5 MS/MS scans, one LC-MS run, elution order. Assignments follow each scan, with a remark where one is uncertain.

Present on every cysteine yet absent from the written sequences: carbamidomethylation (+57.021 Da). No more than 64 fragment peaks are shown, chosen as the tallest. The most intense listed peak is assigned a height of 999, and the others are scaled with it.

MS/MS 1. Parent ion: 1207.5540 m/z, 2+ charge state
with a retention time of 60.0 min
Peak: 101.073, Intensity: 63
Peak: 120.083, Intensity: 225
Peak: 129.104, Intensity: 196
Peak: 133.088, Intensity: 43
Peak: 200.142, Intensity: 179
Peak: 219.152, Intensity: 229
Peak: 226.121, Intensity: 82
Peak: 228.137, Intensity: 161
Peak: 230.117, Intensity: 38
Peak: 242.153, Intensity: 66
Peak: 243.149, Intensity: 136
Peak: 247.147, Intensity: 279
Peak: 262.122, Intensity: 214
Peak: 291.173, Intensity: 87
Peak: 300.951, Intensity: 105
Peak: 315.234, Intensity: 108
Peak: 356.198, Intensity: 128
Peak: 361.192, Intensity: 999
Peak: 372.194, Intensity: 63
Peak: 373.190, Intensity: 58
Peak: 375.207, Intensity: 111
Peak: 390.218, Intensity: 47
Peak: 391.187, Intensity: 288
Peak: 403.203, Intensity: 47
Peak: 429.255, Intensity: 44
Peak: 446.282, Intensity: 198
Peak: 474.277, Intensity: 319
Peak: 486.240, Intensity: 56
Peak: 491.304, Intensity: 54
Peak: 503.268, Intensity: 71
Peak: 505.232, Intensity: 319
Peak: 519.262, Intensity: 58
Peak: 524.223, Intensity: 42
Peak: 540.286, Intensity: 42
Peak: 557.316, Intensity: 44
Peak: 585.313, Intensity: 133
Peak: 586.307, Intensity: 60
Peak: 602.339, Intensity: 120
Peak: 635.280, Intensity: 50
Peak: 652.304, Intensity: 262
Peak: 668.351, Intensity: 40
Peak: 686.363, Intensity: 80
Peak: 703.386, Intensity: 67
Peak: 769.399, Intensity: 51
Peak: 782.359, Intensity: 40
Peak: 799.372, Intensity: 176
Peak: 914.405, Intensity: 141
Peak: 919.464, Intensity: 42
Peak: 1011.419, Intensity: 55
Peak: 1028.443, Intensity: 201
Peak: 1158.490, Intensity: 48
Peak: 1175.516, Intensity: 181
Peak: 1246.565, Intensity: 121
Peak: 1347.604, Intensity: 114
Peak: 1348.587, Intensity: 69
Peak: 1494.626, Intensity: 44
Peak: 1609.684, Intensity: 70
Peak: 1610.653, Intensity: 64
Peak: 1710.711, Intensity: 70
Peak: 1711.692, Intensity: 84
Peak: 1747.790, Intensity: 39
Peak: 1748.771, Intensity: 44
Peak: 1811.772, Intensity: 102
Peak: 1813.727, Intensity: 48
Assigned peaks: 101.073 is Imm-Q, 120.083 is Imm-F, 200.142 is internal NL-28, 219.152 is a2, 228.137 is internal NL, 230.117 is internal QT, 242.153 is internal LQ, 243.149 is internal NK, 247.147 is b2, 262.122 is internal FN, 356.198 is internal NLQ, 361.192 is b3, 372.194 is internal NKE, 375.207 is internal FNL, 390.218 is internal FNK, 391.187 is y3, 446.282 is a4, 474.277 is b4, 503.268 is internal FNLQ, 505.232 is y4, 519.262 is internal FNKE, 524.223 is internal FNDF, 585.313 is b5-17, 602.339 is b5, 635.280 is y5-17, 652.304 is y5, 686.363 is b6-17, 703.386 is b6, 799.372 is y6, 914.405 is y7, 919.464 is b8, 1011.419 is y8-17, 1028.443 is y8, 1158.490 is y9-17, 1175.516 is y9, 1246.565 is y10, 1347.604 is y11, 1710.711 is y14, 1811.772 is y15
Ranking: {"VFNLQTTDM[+15.9949]TAFNDFFNKED at M+1": 0.99}
Formula: C107H153N25O37S; Calculated mass: 2412.0580 Da; Intensity explained: 79%; Bond coverage: 15 of 19; Order not fixed by the main ion series: V1-F2, T7-D8, K18-D20

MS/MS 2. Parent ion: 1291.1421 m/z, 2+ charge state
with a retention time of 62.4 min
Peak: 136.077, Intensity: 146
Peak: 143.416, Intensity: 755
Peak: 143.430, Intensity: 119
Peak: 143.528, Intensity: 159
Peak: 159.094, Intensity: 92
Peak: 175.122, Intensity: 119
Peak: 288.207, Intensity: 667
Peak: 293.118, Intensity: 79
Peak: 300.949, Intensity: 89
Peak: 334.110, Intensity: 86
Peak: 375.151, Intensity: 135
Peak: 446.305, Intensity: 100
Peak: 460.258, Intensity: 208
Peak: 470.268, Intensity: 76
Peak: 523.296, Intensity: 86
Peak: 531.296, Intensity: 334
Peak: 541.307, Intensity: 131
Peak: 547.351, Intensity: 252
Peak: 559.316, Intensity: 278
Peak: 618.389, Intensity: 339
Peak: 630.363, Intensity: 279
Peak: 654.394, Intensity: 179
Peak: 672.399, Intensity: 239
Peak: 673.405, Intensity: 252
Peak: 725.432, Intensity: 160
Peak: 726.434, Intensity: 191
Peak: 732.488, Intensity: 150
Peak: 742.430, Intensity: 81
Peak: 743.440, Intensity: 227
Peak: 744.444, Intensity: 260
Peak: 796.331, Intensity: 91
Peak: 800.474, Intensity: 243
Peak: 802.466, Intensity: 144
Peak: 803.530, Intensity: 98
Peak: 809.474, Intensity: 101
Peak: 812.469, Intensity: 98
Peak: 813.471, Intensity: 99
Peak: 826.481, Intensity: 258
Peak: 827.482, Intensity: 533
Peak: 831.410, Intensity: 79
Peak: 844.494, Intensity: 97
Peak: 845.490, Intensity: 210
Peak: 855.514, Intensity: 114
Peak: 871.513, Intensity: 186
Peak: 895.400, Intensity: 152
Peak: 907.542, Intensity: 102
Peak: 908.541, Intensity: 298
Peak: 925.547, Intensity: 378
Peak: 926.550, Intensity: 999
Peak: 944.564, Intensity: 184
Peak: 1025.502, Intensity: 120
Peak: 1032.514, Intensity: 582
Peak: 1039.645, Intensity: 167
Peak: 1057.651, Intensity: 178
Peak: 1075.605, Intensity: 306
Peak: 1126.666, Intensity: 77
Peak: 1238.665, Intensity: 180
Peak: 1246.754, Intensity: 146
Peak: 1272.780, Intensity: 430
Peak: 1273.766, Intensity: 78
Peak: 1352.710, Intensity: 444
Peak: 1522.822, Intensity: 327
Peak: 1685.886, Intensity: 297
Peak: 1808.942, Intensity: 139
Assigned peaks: 136.077 is Imm-Y, 175.122 is y1, 288.207 is y2, 334.110 is internal EGM[+15.9949], 460.258 is y4, 531.296 is y5, 630.363 is y6, 796.331 is b7, 800.474 is y8, 871.513 is y9, 895.400 is b8, 1075.605 is y11, 1238.665 is y12, 1352.710 is y13, 1522.822 is y15, 1685.886 is y16
Ranking: {"GIYEGM[+15.9949]EVYGINYGFAGLVAGDIR at M+1": 0.99}
Formula: C117H174N28O36S; Calculated mass: 2579.2366 Da; Intensity explained: 29%; Bond coverage: 13 of 23; Order not fixed by the main ion series: G1-E7, G10-I11, G14-F15, G17-L18, G21-D22

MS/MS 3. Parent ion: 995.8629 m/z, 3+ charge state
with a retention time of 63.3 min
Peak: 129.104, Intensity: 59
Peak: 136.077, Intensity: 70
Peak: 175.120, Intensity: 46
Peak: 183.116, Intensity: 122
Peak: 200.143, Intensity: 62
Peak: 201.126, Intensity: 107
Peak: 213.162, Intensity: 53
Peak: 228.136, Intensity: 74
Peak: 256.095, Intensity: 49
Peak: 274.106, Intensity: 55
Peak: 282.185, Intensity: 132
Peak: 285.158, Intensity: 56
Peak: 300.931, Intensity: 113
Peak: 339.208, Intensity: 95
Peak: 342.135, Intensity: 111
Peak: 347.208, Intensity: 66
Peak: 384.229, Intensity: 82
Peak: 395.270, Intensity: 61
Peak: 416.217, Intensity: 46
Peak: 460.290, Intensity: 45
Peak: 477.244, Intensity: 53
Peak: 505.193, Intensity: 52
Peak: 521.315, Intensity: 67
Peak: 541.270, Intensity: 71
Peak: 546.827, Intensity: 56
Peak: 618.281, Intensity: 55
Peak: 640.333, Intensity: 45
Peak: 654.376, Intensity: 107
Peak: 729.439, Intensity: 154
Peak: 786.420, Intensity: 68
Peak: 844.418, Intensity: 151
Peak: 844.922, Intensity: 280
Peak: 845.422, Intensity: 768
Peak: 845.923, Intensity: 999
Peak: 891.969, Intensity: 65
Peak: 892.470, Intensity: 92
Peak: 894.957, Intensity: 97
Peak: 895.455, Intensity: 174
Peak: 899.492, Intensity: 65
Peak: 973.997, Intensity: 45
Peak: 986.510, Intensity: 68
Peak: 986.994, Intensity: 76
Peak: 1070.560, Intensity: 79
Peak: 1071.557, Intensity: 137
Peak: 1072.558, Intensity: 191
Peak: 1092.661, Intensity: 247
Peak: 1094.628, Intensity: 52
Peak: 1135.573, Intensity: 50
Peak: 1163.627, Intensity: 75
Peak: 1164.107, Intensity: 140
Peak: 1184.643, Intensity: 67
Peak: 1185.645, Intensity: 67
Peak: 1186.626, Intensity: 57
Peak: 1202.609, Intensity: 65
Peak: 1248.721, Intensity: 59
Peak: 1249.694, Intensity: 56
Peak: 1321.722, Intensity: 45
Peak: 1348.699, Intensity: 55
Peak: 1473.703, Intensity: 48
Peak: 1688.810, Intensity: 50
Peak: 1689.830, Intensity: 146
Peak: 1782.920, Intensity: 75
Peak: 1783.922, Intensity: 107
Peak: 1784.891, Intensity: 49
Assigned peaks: 256.095 is b3-18, 274.106 is b3, 541.270 is b6-18, 640.333 is b7-18, 891.969 is y17^2, 892.470 is y17^2 isotope, 1473.703 is y14, 1782.920 is y17, 1783.922 is y17 isotope
Ranking: {"GESITAVGSSALQPLVEAAGEEFSAQHLGK at M+2": 0.50, "GESITAVGSSALQ[+0.9840]PLVEAAGEEFSAQHLGK at M+1": 0.05}

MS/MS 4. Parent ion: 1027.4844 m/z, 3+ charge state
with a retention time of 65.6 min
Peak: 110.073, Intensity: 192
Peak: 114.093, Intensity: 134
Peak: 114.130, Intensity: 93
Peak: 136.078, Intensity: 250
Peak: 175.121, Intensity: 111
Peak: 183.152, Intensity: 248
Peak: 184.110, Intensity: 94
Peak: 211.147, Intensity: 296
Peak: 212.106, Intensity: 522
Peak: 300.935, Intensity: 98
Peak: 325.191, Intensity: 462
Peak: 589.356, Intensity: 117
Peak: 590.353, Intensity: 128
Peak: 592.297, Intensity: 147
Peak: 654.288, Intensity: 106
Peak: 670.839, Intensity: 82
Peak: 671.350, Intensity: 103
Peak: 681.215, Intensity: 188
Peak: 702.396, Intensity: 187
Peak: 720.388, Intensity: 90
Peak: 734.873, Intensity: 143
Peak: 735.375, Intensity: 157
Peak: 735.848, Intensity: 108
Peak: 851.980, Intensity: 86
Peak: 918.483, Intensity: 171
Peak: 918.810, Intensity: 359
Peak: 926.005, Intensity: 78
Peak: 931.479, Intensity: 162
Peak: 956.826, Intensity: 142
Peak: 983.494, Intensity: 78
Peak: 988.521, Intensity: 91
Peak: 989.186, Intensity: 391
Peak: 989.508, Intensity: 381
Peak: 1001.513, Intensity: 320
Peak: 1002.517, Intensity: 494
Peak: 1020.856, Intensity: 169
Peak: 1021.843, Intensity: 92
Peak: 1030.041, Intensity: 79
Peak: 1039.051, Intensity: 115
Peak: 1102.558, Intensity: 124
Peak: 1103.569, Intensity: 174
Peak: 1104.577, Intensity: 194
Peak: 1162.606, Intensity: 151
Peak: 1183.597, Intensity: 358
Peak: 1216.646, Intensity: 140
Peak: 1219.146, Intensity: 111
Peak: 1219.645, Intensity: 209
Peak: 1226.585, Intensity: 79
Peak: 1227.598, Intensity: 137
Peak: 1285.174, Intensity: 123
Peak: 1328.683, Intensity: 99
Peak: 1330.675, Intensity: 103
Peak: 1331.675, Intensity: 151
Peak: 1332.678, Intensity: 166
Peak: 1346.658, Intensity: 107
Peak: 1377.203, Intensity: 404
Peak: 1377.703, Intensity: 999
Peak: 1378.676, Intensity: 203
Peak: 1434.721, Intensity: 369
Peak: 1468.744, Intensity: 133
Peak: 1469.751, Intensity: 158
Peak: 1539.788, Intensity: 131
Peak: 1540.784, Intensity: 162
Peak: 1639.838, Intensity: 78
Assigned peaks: 110.073 is Imm-H, 136.078 is Imm-Y, 592.297 is y9^2, 654.288 is b12-18^2, 1183.597 is y9, 1346.658 is y10
Ranking: {"MGEEPTHEDVLSYIMYPQVFLEYCK at M+2": 0.40}

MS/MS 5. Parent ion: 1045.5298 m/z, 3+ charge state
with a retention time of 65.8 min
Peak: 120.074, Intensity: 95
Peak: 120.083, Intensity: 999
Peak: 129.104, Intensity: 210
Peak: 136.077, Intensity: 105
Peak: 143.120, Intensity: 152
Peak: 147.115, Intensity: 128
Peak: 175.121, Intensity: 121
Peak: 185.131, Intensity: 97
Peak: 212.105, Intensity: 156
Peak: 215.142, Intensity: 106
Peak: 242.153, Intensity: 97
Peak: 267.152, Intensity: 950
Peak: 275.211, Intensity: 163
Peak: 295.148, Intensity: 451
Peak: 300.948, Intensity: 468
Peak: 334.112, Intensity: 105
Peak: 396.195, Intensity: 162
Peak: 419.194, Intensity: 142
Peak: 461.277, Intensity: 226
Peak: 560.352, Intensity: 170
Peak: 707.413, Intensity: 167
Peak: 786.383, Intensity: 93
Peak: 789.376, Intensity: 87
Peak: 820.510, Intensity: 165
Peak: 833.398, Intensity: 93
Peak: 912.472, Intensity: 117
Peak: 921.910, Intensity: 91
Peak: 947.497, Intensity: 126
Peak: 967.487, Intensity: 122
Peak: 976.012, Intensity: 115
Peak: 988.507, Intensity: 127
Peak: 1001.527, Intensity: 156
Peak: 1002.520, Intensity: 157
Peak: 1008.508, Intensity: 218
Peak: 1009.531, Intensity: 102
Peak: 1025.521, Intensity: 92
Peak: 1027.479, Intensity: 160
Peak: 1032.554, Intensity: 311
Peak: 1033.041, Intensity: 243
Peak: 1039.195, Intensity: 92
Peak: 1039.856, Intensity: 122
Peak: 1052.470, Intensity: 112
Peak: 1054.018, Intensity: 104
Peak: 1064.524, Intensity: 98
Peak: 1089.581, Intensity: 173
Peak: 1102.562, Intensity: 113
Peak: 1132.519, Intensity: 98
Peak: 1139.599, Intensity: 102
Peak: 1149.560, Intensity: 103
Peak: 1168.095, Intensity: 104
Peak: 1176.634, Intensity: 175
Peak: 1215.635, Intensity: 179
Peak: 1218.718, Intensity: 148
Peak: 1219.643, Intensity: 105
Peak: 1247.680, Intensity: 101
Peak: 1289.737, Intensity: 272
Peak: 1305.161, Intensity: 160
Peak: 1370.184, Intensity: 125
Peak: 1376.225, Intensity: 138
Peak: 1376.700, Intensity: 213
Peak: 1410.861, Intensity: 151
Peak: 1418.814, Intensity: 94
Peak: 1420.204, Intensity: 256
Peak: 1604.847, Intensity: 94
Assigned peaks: 120.083 is Imm-F, 129.104 is y1-18, 147.115 is y1, 215.142 is internal TI, 242.153 is internal IQ, 267.152 is a2, 275.211 is y2, 295.148 is b2, 334.112 is internal AM[+15.9949]D, 396.195 is b3, 461.277 is y4, 560.352 is y5, 707.413 is y6, 820.510 is y7, 967.487 is y18-17^2, 976.012 is y18^2, 1032.554 is y19^2, 1039.195 is p-18^3, 1052.470 is b9-18, 1139.599 is y21^2, 1218.718 is y11, 1289.737 is y12, 1305.161 is y24^2, 1418.814 is y13, 1420.204 is y26^2, 1604.847 is y15
Ranking: {"FFTEDSETIIQAM[+15.9949]DAEAGDLLLFVADKK at M+1": 0.99}
Formula: C140H217N31O48S; Calculated mass: 3132.5213 Da; Intensity explained: 53%; Bond coverage: 16 of 27; Order not fixed by the main ion series: D5-E7, T8-I9, Q11-M13, D14-A15, G18-L21, A25-D26

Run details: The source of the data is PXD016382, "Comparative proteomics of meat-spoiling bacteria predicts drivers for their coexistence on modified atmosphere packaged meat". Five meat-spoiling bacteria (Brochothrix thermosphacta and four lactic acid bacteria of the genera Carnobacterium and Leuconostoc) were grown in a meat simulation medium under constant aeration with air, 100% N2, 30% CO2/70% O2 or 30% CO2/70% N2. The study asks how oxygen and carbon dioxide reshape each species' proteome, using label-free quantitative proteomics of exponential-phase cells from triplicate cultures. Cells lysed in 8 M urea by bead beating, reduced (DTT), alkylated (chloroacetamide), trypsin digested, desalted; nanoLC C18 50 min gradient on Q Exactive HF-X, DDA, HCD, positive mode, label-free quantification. Sample details: material: bacterial cells; medium: meat simulation medium; time: exponential growth phase. For digestion, trypsin was used. For these measurements the instrument was Q Exactive HF-X and fragmentation was done by HCD.